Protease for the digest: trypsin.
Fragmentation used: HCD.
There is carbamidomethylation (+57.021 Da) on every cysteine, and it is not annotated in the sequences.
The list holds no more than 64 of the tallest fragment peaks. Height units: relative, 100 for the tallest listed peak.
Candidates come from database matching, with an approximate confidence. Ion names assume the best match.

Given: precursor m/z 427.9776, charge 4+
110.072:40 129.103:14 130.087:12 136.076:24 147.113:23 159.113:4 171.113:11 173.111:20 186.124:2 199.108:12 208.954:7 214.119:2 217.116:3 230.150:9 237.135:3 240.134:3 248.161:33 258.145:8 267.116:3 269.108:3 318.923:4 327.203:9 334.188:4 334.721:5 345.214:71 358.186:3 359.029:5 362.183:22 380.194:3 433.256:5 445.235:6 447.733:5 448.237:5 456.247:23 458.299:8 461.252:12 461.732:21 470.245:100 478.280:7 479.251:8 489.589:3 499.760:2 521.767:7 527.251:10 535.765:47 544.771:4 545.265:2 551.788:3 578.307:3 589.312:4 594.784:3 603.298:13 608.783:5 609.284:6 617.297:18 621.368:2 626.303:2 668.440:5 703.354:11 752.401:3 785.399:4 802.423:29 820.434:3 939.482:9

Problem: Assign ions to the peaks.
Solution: [(147.113, "y1"), (248.161, "y2"), (345.214, "y3"), (173.111, "y3 2+"), (458.299, "y4"), (621.368, "y5"), (752.401, "y6"), (445.235, "y7 2+"), (551.788, "y9 2+"), (489.589, "y12 3+"), (380.194, "b3"), (240.134, "b4 2+"), (820.434, "b7"), (479.251, "b8 2+"), (544.771, "b9 2+"), (626.303, "b10 2+"), (129.103, "y1-H2O"), (130.087, "y1-NH3"), (230.150, "y2-H2O"), (327.203, "y3-H2O"), (362.183, "b3-H2O"), (461.252, "b4-H2O"), (589.312, "b5-H2O"), (703.354, "b6-H2O"), (802.423, "b7-H2O"), (939.482, "b8-H2O"), (470.245, "b8-H2O 2+"), (535.765, "b9-H2O 2+"), (617.297, "b10-H2O 2+"), (171.113, "PT-CO internal"), (186.124, "NV-CO internal"), (199.108, "PT internal"), (214.119, "NV internal"), (237.135, "HV internal"), (269.108, "HM internal"), (478.280, "LHVQ internal"), (110.072, "imm. H"), (136.076, "imm. Y")]

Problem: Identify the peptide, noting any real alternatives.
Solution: ELHVQNVHMYLPTK
Confidence in the match: 99%